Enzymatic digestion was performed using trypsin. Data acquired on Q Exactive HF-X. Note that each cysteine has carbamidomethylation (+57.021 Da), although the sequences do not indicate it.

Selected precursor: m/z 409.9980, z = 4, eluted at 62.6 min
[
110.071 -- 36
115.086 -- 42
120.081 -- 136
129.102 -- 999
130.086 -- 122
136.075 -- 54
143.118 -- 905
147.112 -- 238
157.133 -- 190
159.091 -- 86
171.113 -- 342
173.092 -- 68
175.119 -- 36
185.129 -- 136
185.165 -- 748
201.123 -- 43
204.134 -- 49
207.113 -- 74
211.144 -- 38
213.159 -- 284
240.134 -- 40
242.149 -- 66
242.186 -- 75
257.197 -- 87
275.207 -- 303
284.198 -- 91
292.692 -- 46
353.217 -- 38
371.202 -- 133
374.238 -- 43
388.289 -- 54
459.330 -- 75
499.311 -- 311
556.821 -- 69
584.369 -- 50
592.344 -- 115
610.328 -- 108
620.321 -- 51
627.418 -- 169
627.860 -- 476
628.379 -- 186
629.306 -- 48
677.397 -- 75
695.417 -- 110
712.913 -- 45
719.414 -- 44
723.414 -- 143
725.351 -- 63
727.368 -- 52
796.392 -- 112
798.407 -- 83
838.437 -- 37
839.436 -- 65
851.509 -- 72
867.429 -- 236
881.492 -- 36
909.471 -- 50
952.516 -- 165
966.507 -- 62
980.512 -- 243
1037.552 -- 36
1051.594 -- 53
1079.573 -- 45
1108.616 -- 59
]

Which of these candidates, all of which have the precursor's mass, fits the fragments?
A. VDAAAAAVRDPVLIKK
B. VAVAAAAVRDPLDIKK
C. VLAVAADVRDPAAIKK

Answer: C
The counts of b and y ions that match are 4 for A, 4 for B and 13 for C.

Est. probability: 99%
Fragment annotation:
* 129.102 = y1-H2O
* 130.086 = y1-NH3
* 147.112 = y1
* 185.165 = a2
* 213.159 = b2
* 240.134 = int(PAA)
* 242.149 = int(AVA)
* 257.197 = y2-H2O
* 275.207 = y2
* 284.198 = b3
* 353.217 = int(PAAI)
* 371.202 = int(DVR)
* 388.289 = y3
* 459.330 = y4
* 499.311 = y9 2+
* 556.821 = y10 2+
* 592.344 = y11 2+
* 627.418 = y6
* 627.860 = y12 2+
* 677.397 = y13 2+
* 712.913 = y14 2+